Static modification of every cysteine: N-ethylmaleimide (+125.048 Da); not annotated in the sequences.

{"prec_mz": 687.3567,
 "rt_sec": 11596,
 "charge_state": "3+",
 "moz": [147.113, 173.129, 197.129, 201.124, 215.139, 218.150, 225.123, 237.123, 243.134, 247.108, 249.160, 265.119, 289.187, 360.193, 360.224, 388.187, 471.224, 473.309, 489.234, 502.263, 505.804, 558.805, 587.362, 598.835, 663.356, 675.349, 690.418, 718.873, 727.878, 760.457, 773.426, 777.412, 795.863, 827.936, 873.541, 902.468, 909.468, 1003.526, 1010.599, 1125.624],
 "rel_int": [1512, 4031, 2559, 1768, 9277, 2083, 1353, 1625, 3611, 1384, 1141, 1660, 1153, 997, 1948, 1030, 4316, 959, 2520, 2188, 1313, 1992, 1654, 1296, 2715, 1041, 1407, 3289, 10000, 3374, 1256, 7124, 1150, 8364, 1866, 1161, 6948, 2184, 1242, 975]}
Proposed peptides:
1. ELYTVEEADHLSSLIAAAK (99%)
PTMs: none
Monoisotopic mass: 2059.0474 Da
Precursor mass error: +0.4 ppm
Share of listed intensity explained: 75%
Cleavages seen: 15 of 18
From protein: protein O-GlcNAcase (Oga, Q9VDC9)
Location: 67-85
Species: Drosophila melanogaster
Observed mass: 2059.048 Da
Order not shown by the fragments: E1-L2, S12-L14
Assignments: y1 = 147.113 | y2 = 218.150 | y3 = 289.187 | y4 = 360.224 | y5 = 473.309 | y8 = 760.457 | y9 = 873.541 | y10 = 1010.599 | y10^2 = 505.804 | y11 = 1125.624 | y12^2 = 598.835 | y13^2 = 663.356 | y14^2 = 727.878 | y15^2 = 777.412 | y16^2 = 827.936 | y17^2 = 909.468 | b2 = 243.134 | y2-NH3 = 201.124 | y14-H2O^2 = 718.873 | b2-H2O = 225.123 | b3-H2O = 388.187 | b4-H2O = 489.234 | a2 = 215.139 | internal-YT-CO = 237.123 | internal-YT-H2O = 247.108 | internal-YT = 265.119

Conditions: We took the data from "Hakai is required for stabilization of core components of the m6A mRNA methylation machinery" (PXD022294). The sample was prepared from Drosophila melanogaster. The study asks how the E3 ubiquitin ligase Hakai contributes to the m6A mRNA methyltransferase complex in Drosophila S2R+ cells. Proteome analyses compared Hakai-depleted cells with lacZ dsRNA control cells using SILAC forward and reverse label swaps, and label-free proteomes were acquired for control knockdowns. Sample details: strain: S2R+; material: cells; genotype: control knockdown (lacZ dsRNA). Protease: trypsin. Instrument and fragmentation method: Q Exactive Plus, HCD.